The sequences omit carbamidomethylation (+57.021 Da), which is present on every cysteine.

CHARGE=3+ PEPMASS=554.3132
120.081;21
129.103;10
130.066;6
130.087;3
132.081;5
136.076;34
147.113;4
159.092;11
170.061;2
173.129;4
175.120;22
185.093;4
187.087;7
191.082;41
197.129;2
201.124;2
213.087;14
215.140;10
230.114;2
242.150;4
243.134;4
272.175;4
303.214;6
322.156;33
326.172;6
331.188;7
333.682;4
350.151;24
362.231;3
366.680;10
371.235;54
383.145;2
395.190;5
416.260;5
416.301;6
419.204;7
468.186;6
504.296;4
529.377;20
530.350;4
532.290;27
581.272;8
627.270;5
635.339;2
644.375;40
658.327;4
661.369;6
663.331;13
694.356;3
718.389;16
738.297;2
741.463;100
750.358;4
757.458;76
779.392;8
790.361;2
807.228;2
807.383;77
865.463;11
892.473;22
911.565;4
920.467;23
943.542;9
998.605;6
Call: RDFLMSGLPDLLKR
ID confidence: 99%
Chemical formula: C74H125N21O20S; Error: +2.8 ppm; Protein: ATPase family AAA domain-containing protein 5 (ATAD5, Q96QE3); Location: 835-848; Taxon: Homo sapiens; Neutral mass: 1659.918 Da
Assignments: 741.463: y6 | 807.383: b7 | 371.235: y6^2+ | 532.290: b4 | 920.467: b8 | 892.473: a8 | 175.120: y1 | 120.081: F immonium | 529.377: y4 | 213.087: PD internal | 663.331: b5 | 366.680: b6-18^2+ | 779.392: a7 | 419.204: b3 | 326.172: LPD internal | 998.605: y9 | 416.301: y3 | 303.214: y2 | 395.190: b7-18^2+ | 911.565: y8 | 185.093: PD-28 internal | 504.296: a4 | 750.358: b6 | 362.231: y6-18^2+ | 790.361: b7-17

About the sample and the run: Sample from Homo sapiens. Recorded for this sample: treatment: SP1 motif DNA; method: label-free; digestion: trypsin and LysC. The peptides result from digestion with trypsin. Ions fragmented via HCD.